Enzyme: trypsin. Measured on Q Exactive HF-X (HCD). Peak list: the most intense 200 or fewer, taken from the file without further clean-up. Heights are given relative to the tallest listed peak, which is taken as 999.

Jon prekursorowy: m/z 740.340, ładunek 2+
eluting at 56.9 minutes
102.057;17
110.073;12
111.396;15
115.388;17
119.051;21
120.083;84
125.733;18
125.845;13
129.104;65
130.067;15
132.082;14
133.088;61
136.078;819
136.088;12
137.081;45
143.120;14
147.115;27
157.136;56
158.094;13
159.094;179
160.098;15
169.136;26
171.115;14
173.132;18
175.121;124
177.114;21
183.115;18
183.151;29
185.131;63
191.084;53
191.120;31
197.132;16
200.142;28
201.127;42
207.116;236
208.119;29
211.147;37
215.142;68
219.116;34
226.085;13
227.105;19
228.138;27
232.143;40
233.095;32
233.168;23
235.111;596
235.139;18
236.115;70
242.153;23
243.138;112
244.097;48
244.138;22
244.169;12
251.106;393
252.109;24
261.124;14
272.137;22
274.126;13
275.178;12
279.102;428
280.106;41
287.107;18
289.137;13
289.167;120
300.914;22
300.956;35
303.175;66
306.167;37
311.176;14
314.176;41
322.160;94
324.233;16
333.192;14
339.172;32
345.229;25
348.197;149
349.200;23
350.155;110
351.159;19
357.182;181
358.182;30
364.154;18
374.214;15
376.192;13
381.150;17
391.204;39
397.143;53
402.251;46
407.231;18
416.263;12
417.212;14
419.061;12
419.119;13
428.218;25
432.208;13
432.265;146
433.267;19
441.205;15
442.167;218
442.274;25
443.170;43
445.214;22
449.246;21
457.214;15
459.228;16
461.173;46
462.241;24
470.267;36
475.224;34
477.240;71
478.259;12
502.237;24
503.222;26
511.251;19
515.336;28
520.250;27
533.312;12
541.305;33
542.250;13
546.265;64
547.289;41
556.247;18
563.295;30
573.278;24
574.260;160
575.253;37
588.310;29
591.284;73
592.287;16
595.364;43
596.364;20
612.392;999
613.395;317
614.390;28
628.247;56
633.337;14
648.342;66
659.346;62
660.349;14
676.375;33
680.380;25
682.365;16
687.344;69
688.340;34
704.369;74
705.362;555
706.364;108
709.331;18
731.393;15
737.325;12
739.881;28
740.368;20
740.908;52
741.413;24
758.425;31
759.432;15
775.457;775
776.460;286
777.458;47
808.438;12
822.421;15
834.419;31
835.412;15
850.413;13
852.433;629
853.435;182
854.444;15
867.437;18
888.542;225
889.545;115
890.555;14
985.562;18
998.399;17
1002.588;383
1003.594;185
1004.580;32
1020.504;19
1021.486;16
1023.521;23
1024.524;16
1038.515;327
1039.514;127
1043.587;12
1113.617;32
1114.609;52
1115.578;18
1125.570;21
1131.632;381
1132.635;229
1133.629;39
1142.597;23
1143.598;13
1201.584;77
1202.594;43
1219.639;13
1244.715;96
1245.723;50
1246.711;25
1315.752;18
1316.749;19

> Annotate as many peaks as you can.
[(175.121, "y1"), (232.143, "y2"), (345.229, "y3"), (432.265, "y4"), (547.289, "y5"), (648.342, "y6"), (705.362, "y7"), (852.433, "y8"), (1038.515, "y9"), (1201.584, "y10"), (279.102, "b2"), (442.167, "b3"), (628.247, "b4"), (158.094, "y1-NH3"), (834.419, "y8-H2O"), (1020.504, "y9-H2O"), (1021.486, "y9-NH3"), (511.251, "y9-NH3++"), (251.106, "a2"), (120.083, "Imm-F"), (136.078, "Imm-Y"), (159.094, "Imm-W"), (137.081, "Imm-Y isotope"), (160.098, "Imm-W isotope"), (252.109, "a2 isotope"), (280.106, "b2 isotope"), (433.267, "y4 isotope"), (443.170, "b3 isotope"), (706.364, "y7 isotope"), (853.435, "y8 isotope"), (854.444, "y8 2nd isotope"), (1039.514, "y9 isotope"), (1202.594, "y10 isotope")]

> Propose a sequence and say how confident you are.
DYYWFGTDSLGR
Reliability: confident

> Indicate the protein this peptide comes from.
ABC transporter permease (oppC, A0A1D2KNP5, Brochothrix thermosphacta), residues 117 to 128.

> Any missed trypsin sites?
None were missed.

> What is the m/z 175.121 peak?
The ion observed at m/z 175.121 is y1. It represents the last residue (R), charge 1+.

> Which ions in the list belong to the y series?
y1, y2, y3, y4, y5, y6, y7, y8, y9 and y10.